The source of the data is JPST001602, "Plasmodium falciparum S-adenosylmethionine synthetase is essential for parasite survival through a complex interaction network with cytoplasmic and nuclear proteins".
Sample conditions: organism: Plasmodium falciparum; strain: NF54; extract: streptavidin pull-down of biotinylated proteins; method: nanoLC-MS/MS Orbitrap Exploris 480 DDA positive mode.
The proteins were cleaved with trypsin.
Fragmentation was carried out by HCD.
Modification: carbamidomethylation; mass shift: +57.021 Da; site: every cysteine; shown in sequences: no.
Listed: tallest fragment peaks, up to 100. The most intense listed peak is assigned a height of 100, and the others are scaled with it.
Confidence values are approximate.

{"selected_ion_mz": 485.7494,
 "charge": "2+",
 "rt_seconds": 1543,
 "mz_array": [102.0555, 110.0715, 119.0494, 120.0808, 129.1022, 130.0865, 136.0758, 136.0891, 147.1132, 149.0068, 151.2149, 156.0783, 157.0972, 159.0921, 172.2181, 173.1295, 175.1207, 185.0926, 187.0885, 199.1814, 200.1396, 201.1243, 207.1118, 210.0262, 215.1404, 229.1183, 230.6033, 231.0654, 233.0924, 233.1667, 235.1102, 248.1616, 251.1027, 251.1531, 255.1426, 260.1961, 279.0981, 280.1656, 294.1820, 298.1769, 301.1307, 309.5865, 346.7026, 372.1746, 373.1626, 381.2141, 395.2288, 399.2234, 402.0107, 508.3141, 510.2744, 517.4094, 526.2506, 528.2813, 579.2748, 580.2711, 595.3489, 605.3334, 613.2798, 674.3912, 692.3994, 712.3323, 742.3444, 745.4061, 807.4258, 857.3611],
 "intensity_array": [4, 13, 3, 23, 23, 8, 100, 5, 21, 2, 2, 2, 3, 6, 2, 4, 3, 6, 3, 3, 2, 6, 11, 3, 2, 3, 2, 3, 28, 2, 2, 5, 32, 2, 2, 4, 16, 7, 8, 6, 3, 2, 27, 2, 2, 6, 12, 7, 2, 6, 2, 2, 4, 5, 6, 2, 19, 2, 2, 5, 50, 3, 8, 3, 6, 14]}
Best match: YDPSLTFK, 0.99
Molecular formula: C46H67N9O14; Precursor mass error: +3.6 ppm; Share of listed intensity explained: 66%; Cleavages seen: 7 of 7; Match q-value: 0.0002; Measured neutral mass: 969.484 Da; Order not fixed by the main ion series: none
Annotation:
- 136.0758: imm. Y
- 692.3994: y6
- 251.1027: a2
- 346.7026: y6 2+
- 129.1022: y1-H2O
- 120.0808: imm. F
- 147.1132: y1
- 595.3489: y5
- 279.0981: b2
- 395.2288: y3
- 130.0865: y1-NH3
- 294.1820: y2
- 399.2234: PSLT internal
- 807.4258: y7
- 298.1769: y5 2+
- 201.1243: SL internal
- 508.3141: y4
- 185.0926: PS internal
- 674.3912: y6-H2O
- 173.1295: SL-CO internal
- 157.0972: PS-CO internal
- 215.1404: LT internal